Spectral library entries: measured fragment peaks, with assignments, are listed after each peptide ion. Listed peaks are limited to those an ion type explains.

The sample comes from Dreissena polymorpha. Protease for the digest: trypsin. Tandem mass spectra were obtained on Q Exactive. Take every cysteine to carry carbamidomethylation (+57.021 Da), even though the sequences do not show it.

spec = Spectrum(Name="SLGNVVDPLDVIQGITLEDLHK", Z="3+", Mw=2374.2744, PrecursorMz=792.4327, x=np.array([172.0718, 173.1286, 183.1499, 186.0874, 201.1234, 211.1438, 213.0873, 240.1342, 258.1452, 266.1607, 271.1411, 284.1713, 326.1709, 355.1604, 372.1875, 425.2417, 441.1971, 454.2307, 471.2567, 512.2812, 553.3002, 641.3259, 666.3812, 685.3513, 754.4079, 845.9744, 846.4724, 855.4587, 903.4817, 968.5408, 1007.5411, 1008.5269, 1010.5123, 1025.5626, 1109.5939, 1135.6154, 1136.5956, 1153.6202, 1266.7042, 1365.7726, 1480.7946, 1690.9364]), abundance=np.array([252, 1000, 154, 168, 448, 92, 101, 125, 191, 89, 190, 194, 552, 167, 182, 320, 253, 210, 267, 175, 81, 198, 85, 104, 156, 139, 175, 491, 90, 143, 122, 89, 134, 717, 138, 99, 456, 311, 407, 115, 118, 116]), assignment=["internal GN", "a2", "internal PL-CO", "internal QG", "b2", "internal PL", "internal DP", "b3-H2O", "b3", "y2-H2O", "internal GNV", "y2", "internal DPL", "b4-NH3", "b4", "internal VDPL", "internal DPLD", "b5-NH3", "b5", "y4", "b6-NH3", "y5", "internal PLDVIQ", "b7", "y6", "y15^2", "y15^2 M+1", "y7", "y16^2", "y8", "y9-H2O", "y9-NH3", "b10", "y9", "b11", "y10-H2O", "y10-NH3", "y10", "y11", "y12", "y13", "y15"])
Probability correct: 99%

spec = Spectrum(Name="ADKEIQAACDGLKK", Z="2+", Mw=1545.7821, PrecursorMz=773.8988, x=np.array([129.1023, 130.0861, 147.1123, 216.1341, 244.1299, 275.2067, 297.1558, 315.1655, 371.2301, 426.1988, 444.2083, 445.3098, 557.2925, 560.3416, 680.8641, 685.3447, 720.3724, 756.3788, 765.3879, 791.4062, 862.4482, 973.4814, 990.4990, 1103.5858, 1232.6283]), abundance=np.array([1000, 41, 133, 32, 59, 131, 64, 126, 37, 167, 338, 218, 130, 36, 145, 42, 45, 39, 131, 169, 284, 197, 292, 367, 223]), assignment=["y1-H2O", "y1-NH3", "y1", "internal DK-CO", "internal DK", "y2", "b3-H2O", "b3", "internal KEI", "b4-H2O", "b4", "y4", "b5", "y5", "y12^2", "b6", "y6", "b7", "prec-NH3^2", "y7", "y8", "y9-NH3", "y9", "y10", "y11"])
Probability correct: 99%

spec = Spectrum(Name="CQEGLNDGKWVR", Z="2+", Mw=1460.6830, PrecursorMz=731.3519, x=np.array([102.0552, 133.0429, 175.1192, 272.0710, 274.1865, 289.0968, 418.1384, 458.1348, 460.2644, 645.3834, 722.3453, 722.8337, 760.4082, 874.4577, 987.5305, 1044.5577, 1173.5913]), abundance=np.array([68, 319, 1000, 215, 150, 493, 265, 80, 144, 542, 144, 312, 144, 535, 103, 692, 912]), assignment=["Imm-E", "a1", "y1", "b2-NH3", "y2", "b2", "b3", "b4-NH3", "y3", "y5", "prec-H2O^2", "prec-NH3^2", "y6", "y7", "y8", "y9", "y10"])
Probability correct: 99%

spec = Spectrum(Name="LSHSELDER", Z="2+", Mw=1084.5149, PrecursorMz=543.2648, x=np.array([84.0447, 86.0970, 110.0715, 112.0867, 173.1277, 175.1194, 225.0987, 304.1614, 320.1716, 338.1792, 434.1999, 443.2069, 486.7200, 532.2757, 661.3124, 748.3443, 885.3979]), abundance=np.array([58, 203, 792, 36, 49, 275, 320, 1000, 113, 61, 200, 401, 173, 94, 151, 660, 53]), assignment=["Imm-E-H2O", "Imm-L/I", "Imm-H", "Imm-R-NH3", "a2", "y1", "internal SH", "y2", "b3-H2O", "b3", "y7-H2O^2", "y7^2", "y8^2", "y4", "y5", "y6", "y7"])
Probability correct: 99%